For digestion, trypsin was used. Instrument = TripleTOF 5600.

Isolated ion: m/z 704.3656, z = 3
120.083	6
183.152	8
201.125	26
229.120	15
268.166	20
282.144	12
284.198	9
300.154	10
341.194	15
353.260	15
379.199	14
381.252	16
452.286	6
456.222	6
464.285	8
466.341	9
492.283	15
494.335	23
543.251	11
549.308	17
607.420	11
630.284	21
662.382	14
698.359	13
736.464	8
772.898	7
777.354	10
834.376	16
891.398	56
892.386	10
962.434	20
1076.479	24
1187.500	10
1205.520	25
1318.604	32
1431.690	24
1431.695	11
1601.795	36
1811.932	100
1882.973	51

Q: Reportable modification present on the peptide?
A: Nope.

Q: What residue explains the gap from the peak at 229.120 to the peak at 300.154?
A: gap=71.034; residue=alanine (A); residue mass=71.037

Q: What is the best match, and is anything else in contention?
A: {"EVAPLGLLIENAGGFSSDGHK": 0.99}

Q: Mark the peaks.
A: 1811.932 [y18] | 891.398 [y9] | 1882.973 [y19] | 1601.795 [y16] | 1318.604 [y13] | 201.125 [a2] | 1205.520 [y12] | 1431.690 [y14] | 1076.479 [y11] | 494.335 [int. PLGLL] | 630.284 [y6] | 962.434 [y10] | 268.166 [int. VAP] | 549.308 [b6-H2O] | 834.376 [y8] | 381.252 [int. VAPL] | 341.194 [y3] | 229.120 [b2] | 492.283 [b5-H2O] | 379.199 [b4-H2O] | 662.382 [b7-H2O] | 698.359 [precursor-H2O(3+)] | 282.144 [b3-H2O] | 543.251 [y5] | 607.420 [int. PLGLLI] | 777.354 [y7] | 300.154 [b3] | 1187.500 [y12-H2O] | 284.198 [int. LGL] | 772.898 [y15(2+)] | 456.222 [y4] | 120.083 [Imm-F]

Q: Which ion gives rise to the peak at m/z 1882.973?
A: The ion y19 accounts for m/z 1882.973: the last 19 residues (APLGLLIENAGGFSSDGHK), charge 1+.

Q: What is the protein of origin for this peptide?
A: Sedoheptulose-1,7-bisphosphatase, chloroplastic (At3g55800, P46283), residues 327 to 347 (other genes whose proteins hold it: 1).

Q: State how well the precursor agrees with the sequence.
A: By calculation the m/z is 704.3638, which means an error of +2.6 ppm.

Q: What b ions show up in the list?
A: b2 and b3.